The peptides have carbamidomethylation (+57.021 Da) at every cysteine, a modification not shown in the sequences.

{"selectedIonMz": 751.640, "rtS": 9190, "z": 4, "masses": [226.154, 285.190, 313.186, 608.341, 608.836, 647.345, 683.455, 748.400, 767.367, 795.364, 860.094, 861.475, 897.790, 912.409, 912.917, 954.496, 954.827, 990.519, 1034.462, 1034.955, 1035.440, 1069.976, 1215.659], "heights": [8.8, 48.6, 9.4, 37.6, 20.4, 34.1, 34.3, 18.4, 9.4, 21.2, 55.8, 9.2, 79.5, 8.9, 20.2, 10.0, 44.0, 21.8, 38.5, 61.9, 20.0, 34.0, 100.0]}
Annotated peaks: y5 at 647.345, y6 at 748.400, y7 at 861.475, y8 at 990.519, y10 at 1215.659, y10(2+) at 608.341, y23(3+) at 860.094, y24(3+) at 897.790, y26(3+) at 954.496, b4 at 313.186, a4 at 285.190, int PK at 226.154
Best match: AAGLLNEQHAGHSFGANIPKEITPEFVR (0.90)
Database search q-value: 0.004; Protein: Phosphomethylpyrimidine synthase (thiC, Q88DA5); Organism: Pseudomonas putida; Order not shown by the fragments: G3-L4, N6-I18, P19-K20, P24-R28

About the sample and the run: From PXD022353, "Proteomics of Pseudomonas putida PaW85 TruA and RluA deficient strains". The sample under study is from Pseudomonas putida KT2440. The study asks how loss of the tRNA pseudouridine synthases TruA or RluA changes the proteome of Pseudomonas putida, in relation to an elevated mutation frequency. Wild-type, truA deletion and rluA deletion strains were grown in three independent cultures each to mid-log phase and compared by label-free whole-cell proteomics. Sample conditions: strain: PaW85 (KT2440 isogenic); material: whole cells; genotype: rluA deletion; medium: M9 glucose + casamino acids; time: mid-log phase. Proteins were subjected to digestion with trypsin. The measurements were made on LTQ Orbitrap XL.